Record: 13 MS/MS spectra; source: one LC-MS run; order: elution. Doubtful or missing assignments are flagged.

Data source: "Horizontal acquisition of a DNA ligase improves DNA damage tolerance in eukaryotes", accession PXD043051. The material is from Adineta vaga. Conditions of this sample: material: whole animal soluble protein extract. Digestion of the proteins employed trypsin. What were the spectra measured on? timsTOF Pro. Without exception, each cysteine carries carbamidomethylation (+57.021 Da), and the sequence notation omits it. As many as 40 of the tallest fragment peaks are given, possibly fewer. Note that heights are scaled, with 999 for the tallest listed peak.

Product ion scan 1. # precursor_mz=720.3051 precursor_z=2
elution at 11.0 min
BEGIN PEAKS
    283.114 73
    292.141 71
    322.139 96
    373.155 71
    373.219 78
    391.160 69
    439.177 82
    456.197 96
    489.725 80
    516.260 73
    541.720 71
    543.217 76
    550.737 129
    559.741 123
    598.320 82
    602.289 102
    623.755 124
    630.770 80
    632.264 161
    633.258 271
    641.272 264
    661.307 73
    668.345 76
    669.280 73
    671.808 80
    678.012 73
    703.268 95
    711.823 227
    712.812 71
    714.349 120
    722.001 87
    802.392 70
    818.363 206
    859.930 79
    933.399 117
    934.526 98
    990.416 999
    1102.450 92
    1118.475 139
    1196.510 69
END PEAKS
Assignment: SAYQGDSEDNTPR [firm, 99%]
Modifications: none
Calculated mass: 1438.5961 Da
Identified fragments:
b3: 322.139
y3: 373.219
y10-H2O²⁺: 550.737
y10²⁺: 559.741
y5: 602.289
y11-H2O²⁺: 632.264
y11²⁺: 641.272
y7: 818.363
y8: 933.399
y9: 990.416
y10: 1118.475

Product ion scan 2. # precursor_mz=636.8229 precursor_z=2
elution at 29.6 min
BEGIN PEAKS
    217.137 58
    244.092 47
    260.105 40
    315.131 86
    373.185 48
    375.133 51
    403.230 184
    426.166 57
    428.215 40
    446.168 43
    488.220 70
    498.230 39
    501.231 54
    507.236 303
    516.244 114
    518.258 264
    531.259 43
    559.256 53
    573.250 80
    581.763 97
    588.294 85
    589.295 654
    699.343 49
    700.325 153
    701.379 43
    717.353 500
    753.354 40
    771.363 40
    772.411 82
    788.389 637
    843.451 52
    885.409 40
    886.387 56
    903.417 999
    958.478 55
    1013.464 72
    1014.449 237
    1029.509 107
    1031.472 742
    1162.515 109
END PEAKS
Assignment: DKADAALANMPR [tentative, 45%] / DKADAAIANMPR [tentative, 45%]
The sequence fits with Ile and with Leu.
Identified fragments for the leading candidate:
b5: 501.231
y5: 588.294
y6: 701.379
y7: 772.411
y8: 843.451
y9: 958.478
y10: 1029.509

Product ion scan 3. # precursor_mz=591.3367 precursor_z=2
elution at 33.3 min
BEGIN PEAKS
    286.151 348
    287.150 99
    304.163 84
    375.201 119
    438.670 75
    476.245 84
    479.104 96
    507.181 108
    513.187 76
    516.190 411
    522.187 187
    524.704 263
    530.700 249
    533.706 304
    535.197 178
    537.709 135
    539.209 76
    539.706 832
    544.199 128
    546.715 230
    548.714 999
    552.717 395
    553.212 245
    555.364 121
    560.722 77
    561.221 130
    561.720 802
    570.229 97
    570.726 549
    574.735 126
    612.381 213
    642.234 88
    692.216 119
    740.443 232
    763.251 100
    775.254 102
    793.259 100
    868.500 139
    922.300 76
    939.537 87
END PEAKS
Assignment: EIAQQGPLAVR [good, 90%]
Modifications: none
Calculated mass: 1180.6564 Da
Identified fragments:
y5: 555.364
y6: 612.381
y7: 740.443
y8: 868.500
y9: 939.537

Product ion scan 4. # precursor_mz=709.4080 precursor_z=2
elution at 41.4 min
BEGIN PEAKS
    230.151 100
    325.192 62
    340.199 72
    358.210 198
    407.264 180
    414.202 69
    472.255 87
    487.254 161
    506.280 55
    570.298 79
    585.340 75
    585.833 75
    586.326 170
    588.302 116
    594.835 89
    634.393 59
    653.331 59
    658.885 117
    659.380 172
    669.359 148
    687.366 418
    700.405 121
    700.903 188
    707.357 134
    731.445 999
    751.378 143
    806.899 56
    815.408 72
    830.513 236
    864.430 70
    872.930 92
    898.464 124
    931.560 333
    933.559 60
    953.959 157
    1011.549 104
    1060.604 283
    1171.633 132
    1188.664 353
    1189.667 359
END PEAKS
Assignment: TKQETVPNIFIK [firm, 99%]
Modifications: none
Calculated mass: 1416.7977 Da
Identified fragments:
b2: 230.151
b3-H2O: 340.199
b3: 358.210
y3: 407.264
internal PNIF: 472.255
b4: 487.254
b9²⁺: 506.280
b5-H2O: 570.298
internal PNIFI: 585.340
y10-H2O²⁺: 585.833
y10-NH3²⁺: 586.326
b5: 588.302
y10²⁺: 594.835
y5: 634.393
y11²⁺: 658.885
y11²⁺+i: 659.380
b6-H2O: 669.359
b6: 687.366
prec-H2O²⁺: 700.405
prec-NH3²⁺: 700.903
y6: 731.445
y7: 830.513
b8: 898.464
y8: 931.560
b9: 1011.549
y9: 1060.604
y10-NH3: 1171.633
y10: 1188.664
y10+i: 1189.667

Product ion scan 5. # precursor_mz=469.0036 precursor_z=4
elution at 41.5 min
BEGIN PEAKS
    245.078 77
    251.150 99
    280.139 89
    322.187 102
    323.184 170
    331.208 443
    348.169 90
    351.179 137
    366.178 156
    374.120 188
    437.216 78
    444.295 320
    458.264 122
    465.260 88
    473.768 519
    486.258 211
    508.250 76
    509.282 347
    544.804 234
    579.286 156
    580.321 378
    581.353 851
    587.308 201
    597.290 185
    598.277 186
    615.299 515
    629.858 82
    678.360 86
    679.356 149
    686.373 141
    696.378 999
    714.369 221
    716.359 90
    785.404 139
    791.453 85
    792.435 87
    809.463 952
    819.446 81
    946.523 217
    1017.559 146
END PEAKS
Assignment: KLDEEVAAAHLDHLGVR [firm, 99%]
Modifications: none
Calculated mass: 1871.9854 Da
Identified fragments:
internal DE: 245.078
internal HL: 251.150
internal AAH: 280.139
internal AHL: 322.187
y3: 331.208
internal AAAH: 351.179
internal HLD: 366.178
internal DEE: 374.120
internal AHLD: 437.216
y4: 444.295
a4: 458.264
y8²⁺: 473.768
b4: 486.258
y9²⁺: 509.282
y10²⁺: 544.804
y11²⁺: 580.321
y5: 581.353
a5: 587.308
b5-H2O: 597.290
b5-NH3: 598.277
b5: 615.299
y12²⁺: 629.858
y6-NH3: 679.356
a6: 686.373
y6: 696.378
b6: 714.369
b7: 785.404
y7-H2O: 791.453
y7-NH3: 792.435
y7: 809.463
y8: 946.523
y9: 1017.559

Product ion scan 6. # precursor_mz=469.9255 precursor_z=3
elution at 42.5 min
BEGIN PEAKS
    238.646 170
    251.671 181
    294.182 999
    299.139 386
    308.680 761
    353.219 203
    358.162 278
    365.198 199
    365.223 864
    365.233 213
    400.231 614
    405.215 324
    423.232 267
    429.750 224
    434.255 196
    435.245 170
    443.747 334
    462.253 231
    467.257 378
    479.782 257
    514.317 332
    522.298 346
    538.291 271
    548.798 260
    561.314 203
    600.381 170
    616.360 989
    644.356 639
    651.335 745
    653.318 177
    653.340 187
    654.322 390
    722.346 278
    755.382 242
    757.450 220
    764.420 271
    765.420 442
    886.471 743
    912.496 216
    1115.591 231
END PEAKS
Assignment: DRKPFIEVEFK [firm, 99%]
Modifications: none
Calculated mass: 1406.7558 Da
Identified fragments:
y2: 294.182
internal EVE: 358.162
b3: 400.231
y3-H2O: 405.215
y3: 423.232
b7²⁺: 443.747
y4: 522.298
b9-H2O²⁺: 548.798
a5: 616.360
b5: 644.356
y5: 651.335
b6: 757.450
y6: 764.420
b7: 886.471

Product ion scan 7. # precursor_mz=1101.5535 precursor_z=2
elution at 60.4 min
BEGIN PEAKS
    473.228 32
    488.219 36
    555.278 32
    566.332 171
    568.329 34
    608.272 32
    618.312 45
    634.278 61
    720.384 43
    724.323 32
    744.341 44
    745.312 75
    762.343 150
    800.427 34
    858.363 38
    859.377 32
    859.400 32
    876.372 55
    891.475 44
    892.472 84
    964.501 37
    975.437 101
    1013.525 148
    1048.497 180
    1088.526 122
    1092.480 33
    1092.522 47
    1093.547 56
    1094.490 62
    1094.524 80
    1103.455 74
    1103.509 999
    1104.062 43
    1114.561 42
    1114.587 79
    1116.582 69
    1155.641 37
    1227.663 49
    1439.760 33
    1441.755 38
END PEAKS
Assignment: FEGSPETQVITPANLNEEVK [good, 90%]
Modifications: none
Calculated mass: 2201.0852 Da
Identified fragments:
y5: 618.312
b8-H2O: 858.363
b8: 876.372
y16²⁺: 891.475
b9: 975.437
y9: 1013.525
b10: 1088.526
y10: 1114.561
y11: 1227.663

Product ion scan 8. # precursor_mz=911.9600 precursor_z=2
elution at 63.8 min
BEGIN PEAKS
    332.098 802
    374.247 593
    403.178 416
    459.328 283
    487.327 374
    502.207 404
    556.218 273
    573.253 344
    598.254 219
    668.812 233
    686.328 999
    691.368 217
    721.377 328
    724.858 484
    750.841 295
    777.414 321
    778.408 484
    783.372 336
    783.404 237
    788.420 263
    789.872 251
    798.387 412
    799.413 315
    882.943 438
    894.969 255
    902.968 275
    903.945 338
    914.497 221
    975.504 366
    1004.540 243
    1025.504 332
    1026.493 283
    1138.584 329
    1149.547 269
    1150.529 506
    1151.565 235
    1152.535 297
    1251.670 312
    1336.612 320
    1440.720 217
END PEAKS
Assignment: LLFIWGDEASDKDVSK [good, 90%]
Modifications: none
Calculated mass: 1821.9149 Da
Identified fragments:
b3: 374.247
b4: 487.327
y12²⁺: 668.812
y6: 691.368
y7: 778.408
y14-H2O²⁺: 789.872
prec-H2O²⁺: 902.968
y11: 1150.529
y12: 1336.612

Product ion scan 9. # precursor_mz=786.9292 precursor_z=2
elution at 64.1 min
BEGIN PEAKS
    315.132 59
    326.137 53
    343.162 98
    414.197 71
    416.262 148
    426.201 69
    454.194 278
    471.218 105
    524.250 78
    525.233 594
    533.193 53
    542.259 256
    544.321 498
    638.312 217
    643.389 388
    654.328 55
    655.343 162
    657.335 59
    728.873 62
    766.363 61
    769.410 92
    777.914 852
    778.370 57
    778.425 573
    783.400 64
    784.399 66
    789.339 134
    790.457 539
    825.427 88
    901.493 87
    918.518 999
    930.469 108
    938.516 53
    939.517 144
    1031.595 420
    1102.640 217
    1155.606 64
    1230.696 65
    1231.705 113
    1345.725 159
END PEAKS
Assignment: QVDQAIQFVQQIR [firm, 99%]
Modifications: none
Calculated mass: 1571.8420 Da
Identified fragments:
internal DQA: 315.132
b3-NH3: 326.137
b3: 343.162
internal VDQA: 414.197
y3: 416.262
b4-NH3: 454.194
b4: 471.218
b5-H2O: 524.250
b5-NH3: 525.233
b5: 542.259
y4: 544.321
b6-NH3: 638.312
y5: 643.389
b6: 655.343
b7: 783.400
y6: 790.457
y7-NH3: 901.493
y7: 918.518
b8: 930.469
y8: 1031.595
y9: 1102.640
y10: 1230.696
y11: 1345.725

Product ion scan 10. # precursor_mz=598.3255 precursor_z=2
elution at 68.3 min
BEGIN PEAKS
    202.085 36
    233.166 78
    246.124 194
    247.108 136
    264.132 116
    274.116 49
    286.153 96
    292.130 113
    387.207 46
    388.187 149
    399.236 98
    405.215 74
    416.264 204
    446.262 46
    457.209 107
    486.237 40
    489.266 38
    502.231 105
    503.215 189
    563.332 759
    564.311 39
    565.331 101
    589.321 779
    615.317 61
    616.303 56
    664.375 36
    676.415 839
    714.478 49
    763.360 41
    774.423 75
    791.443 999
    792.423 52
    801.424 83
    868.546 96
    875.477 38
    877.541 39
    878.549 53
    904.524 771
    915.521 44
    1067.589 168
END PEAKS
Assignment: QYLDLFIQR [firm, 99%]
Modifications: none
Calculated mass: 1194.6397 Da
Identified fragments:
a2: 264.132
b2-H2O: 274.116
y2-NH3: 286.153
b2: 292.130
b3-H2O: 387.207
b3-NH3: 388.187
y3-NH3: 399.236
b3: 405.215
y3: 416.264
b4-H2O: 502.231
b4-NH3: 503.215
y4: 563.332
prec-H2O²⁺: 589.321
b5-H2O: 615.317
b5-NH3: 616.303
y5: 676.415
b6-NH3: 763.360
y6-NH3: 774.423
y6: 791.443
b7-H2O: 875.477
y7: 904.524
y8: 1067.589

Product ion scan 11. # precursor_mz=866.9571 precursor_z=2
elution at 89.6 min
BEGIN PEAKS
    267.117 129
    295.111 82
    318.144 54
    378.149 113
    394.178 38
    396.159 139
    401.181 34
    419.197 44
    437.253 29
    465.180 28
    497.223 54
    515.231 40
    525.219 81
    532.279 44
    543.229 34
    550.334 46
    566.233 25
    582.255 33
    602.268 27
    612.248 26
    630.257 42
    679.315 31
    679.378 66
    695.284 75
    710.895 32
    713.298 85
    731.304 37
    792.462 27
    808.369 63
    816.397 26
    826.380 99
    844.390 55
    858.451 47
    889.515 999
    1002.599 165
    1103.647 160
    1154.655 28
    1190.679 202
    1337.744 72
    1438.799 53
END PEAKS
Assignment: MYTFSTLPIELVYR [firm, 99%]
Modifications: none
Calculated mass: 1731.8906 Da
Identified fragments:
a2: 267.117
b2: 295.111
b3-H2O: 378.149
b3: 396.159
y3: 437.253
a4: 515.231
b4-H2O: 525.219
b4: 543.229
y4: 550.334
a5: 602.268
b5-H2O: 612.248
b5: 630.257
y5: 679.378
y12-H2O²⁺: 710.895
b6-H2O: 713.298
b6: 731.304
y6: 792.462
a7: 816.397
b7-H2O: 826.380
b7: 844.390
y7: 889.515
y8: 1002.599
y9: 1103.647
y10: 1190.679
y11: 1337.744
y12: 1438.799

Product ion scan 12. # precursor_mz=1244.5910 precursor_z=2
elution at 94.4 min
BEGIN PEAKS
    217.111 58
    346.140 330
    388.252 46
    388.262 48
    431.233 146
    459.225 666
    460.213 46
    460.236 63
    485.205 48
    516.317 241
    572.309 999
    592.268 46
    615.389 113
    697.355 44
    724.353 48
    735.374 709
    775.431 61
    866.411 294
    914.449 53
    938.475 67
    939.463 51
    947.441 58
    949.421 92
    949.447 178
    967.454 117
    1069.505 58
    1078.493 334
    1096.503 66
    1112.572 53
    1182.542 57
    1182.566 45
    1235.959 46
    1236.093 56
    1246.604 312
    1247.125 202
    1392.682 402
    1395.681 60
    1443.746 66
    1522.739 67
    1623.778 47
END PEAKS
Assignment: GFEIIYMIEPIDEYCVQQLK [good, 90%]
Modifications: only the fixed ones
Calculated mass: 2487.2066 Da
Identified fragments:
y3: 388.252
y4: 516.317
y5: 615.389
y7: 938.475
y9: 1182.542
prec-NH3²⁺: 1236.093
y11: 1392.682

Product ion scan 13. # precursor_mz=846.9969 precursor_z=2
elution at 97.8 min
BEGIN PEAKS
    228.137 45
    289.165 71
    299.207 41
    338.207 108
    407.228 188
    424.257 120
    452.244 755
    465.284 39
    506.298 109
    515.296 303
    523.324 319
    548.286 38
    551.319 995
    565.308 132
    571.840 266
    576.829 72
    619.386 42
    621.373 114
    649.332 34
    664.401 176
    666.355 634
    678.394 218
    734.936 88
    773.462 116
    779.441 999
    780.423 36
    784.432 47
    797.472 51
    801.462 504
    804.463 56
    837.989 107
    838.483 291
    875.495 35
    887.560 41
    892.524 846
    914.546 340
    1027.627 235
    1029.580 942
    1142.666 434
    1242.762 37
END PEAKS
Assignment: [Gln->pyro-Glu]-QLLNVLHIITLYNR [firm, 99%]
Modifications: cyclisation to pyroglutamate on the N-terminus
Calculated mass: 1691.9723 Da
Identified fragments:
y2: 289.165
b3: 338.207
a4: 424.257
b4: 452.244
internal HIIT: 465.284
y8²⁺: 515.296
a5: 523.324
y4-NH3: 548.286
b5: 551.319
y4: 565.308
y9²⁺: 571.840
y5-NH3: 649.332
b6: 664.401
y5: 666.355
y11²⁺: 678.394
y12²⁺: 734.936
a7: 773.462
y6: 779.441
b7-NH3: 784.432
b7: 801.462
prec-H2O²⁺: 837.989
prec-NH3²⁺: 838.483
y7-NH3: 875.495
y7: 892.524
b8: 914.546
b9: 1027.627
y8: 1029.580
y9: 1142.666